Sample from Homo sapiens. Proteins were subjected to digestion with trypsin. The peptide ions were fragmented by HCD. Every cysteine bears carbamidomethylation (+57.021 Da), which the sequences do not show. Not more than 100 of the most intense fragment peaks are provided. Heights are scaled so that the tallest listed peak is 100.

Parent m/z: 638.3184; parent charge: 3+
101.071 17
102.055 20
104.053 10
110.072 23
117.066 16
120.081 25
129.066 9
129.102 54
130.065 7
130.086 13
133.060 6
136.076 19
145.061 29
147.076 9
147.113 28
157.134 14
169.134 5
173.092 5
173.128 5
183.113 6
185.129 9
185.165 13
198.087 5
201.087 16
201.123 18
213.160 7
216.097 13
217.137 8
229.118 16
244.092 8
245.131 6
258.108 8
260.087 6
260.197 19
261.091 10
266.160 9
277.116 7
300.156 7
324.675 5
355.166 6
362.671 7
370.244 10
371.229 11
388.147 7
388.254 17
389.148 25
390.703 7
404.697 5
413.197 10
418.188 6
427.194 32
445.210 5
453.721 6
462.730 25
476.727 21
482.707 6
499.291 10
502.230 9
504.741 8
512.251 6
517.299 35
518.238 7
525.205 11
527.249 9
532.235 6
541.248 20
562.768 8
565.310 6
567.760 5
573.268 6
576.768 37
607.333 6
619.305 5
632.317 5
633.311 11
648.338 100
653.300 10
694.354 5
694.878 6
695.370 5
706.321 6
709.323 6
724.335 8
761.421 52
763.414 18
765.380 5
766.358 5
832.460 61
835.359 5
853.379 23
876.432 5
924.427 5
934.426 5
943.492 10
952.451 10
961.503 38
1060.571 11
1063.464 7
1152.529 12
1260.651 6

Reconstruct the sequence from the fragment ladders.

The 3+ precursor ion, m/z 638.3184, has neutral mass 1911.933 Da.

y ladder (C-terminus first), start = water + proton (19.018):
y1 147.113: +128.095 = K
y2 260.197: +113.084 = L/I
y3 388.254: +128.057 = Q
y4 517.299: +129.045 = E
y5 648.338: +131.039 = M
y6 761.421: +113.083 = L/I
y7 832.460: +71.039 = A
y8 961.503: +129.043 = E
y9 1060.571: +99.068 = V
y11 1260.651: +200.080 = a gap, perhaps A + E
Remainder from the last y ion to MH+: 652.29 = a gap (residues unknown)

b ladder from the N-terminus, baseline proton = 1.007:
b2 145.061: +144.054 = a gap, perhaps G + S
b3 260.087: +115.026 = perhaps D
b4 388.147: +128.060 = Q
b5 525.205: +137.058 = H
b6 653.300: +128.095 = K
b7 724.335: +71.035 = A
b8 853.379: +129.044 = E
b9 952.451: +99.072 = V
b11 1152.529: +200.078 = a gap, perhaps A + E

What the steps support is [144.054][115.026]QHKAEVEALMEQLK; they leave the rest open. L is written for L/I.

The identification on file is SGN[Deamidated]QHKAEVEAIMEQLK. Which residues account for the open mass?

The gap of 144.054 is SG, calculated 144.053.
The gap of 115.026 is N[Deamidated], calculated 115.027.
Its calculated mass is 1911.936 Da, and the precursor gives 1911.933.

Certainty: strong, 90%
Competing matches: SGNQ[Deamidated]HKAEVEAIMEQLK, very weak, 10%
Fragment matches for the first candidate:
648.338 → y5
832.460 → y7
129.102 → y1-H2O
761.421 → y6
961.503 → y8
576.768 → b11++
517.299 → y4
427.194 → b8++
145.061 → b2
147.113 → y1
389.148 → internal-MEQ
110.072 → immonium H
853.379 → b8
476.727 → b9++
102.055 → immonium E
541.248 → b10++
260.197 → y2
201.123 → internal-EV-CO
388.254 → y3
101.071 → immonium Q
201.087 → internal-AE
117.066 → a2
229.118 → internal-EV
157.134 → internal-AI-CO
130.086 → y1-NH3
216.097 → internal-N[Deamidated]Q-CO
1152.529 → b11
525.205 → b5
633.311 → b12++
1060.571 → y9
371.229 → y3-NH3
653.300 → b6
943.492 → y8-H2O
370.244 → y3-H2O
261.091 → internal-ME
104.053 → immonium M
499.291 → y4-H2O
952.451 → b9
502.230 → internal-IMEQ
266.160 → internal-HK
185.129 → internal-AI
258.108 → internal-EQ
724.335 → b7
244.092 → internal-N[Deamidated]Q
217.137 → internal-IM-CO
388.147 → b4
362.671 → b7++
300.156 → internal-AEV
260.087 → b3
1260.651 → y11
418.188 → b8-H2O++
245.131 → internal-IM
694.878 → y12++
706.321 → b7-H2O
445.210 → internal-EAIM
324.675 → y5++
173.092 → internal-AE-CO
876.432 → y15-NH3++
567.760 → b11-H2O++
632.317 → p-H2O+++